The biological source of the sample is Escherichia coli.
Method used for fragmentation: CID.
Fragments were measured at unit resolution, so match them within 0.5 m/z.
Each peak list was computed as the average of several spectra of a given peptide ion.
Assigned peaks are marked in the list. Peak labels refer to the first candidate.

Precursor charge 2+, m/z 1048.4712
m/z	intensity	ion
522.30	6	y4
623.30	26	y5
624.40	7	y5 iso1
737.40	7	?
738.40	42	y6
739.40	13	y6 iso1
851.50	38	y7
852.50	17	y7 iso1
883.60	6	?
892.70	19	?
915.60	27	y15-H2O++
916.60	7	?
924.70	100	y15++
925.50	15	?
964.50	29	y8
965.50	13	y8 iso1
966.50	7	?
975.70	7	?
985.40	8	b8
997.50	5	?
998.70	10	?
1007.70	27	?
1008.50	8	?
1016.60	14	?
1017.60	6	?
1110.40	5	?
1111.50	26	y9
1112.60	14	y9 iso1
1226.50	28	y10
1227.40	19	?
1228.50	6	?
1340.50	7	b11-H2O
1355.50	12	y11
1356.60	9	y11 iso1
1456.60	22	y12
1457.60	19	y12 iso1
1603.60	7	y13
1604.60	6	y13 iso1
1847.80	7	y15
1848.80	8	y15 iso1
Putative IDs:
- M[Oxidation]TPFM[Oxidation]TEDFLLDTEFAR (prob. 99%)
Modified residues: oxidation on M1 and oxidation on M5
Elemental formula: C93H138N20O31S2
Share of listed intensity explained: 74%
Bond coverage: 11 of 16
Taxon: Escherichia coli